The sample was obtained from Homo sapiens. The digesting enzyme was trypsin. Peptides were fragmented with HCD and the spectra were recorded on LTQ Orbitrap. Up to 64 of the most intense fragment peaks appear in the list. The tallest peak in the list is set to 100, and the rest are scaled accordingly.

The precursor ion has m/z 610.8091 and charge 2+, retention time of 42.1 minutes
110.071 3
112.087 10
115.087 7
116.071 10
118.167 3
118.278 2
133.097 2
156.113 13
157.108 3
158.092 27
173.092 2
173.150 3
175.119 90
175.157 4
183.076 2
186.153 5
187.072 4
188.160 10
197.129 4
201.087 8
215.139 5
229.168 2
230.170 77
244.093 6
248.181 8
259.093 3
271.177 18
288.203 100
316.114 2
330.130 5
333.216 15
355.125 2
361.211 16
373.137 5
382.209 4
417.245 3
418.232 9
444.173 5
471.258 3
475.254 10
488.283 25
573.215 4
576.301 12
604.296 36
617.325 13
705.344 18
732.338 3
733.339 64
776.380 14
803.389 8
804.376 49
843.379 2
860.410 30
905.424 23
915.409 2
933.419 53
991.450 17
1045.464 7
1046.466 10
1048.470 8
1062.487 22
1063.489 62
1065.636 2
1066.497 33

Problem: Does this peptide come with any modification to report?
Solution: Yes. On the peptide: a TMT 6/10/11-plex tag on the N-terminus.

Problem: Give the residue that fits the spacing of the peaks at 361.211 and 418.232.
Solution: Here the gap is 57.021, a match for glycine (G) with its residue mass of 57.021.

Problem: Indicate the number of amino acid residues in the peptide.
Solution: 9 amino acid residues.

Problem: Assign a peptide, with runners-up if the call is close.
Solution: [TMT6plex]-MGGEEAEIR
Assignment confidence: 0.99

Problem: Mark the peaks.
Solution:
112.087	imm(R-17)
157.108	y1-18
158.092	y1-17
173.092	internal EA-28
175.119	y1
183.076	internal EA-18
187.072	internal GE
201.087	internal EA
230.170	whole tag
244.093	internal GGE
259.093	internal EE
271.177	y2-17
288.203	y2
316.114	internal GEE
330.130	internal EEA
333.216	a1
361.211	b1
373.137	internal GGEE
417.245	y3
418.232	b2
471.258	y4-17
475.254	b3
488.283	y4
576.301	a4
604.296	b4
617.325	y5
705.344	a5
733.339	b5
776.380	a6
803.389	y7
804.376	b6
843.379	y8-17
860.410	y8
905.424	a7
915.409	b7-18
933.419	b7

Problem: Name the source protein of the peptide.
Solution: ATP-dependent RNA helicase A (DHX9, Q08211), residues 930 to 938.

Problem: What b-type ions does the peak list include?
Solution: b1, b2, b3, b4, b5, b6 and b7.

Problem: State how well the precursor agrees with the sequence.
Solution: The theoretical m/z is 610.8108, which gives an error of -2.7 ppm.

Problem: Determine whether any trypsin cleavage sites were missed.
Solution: No site was missed.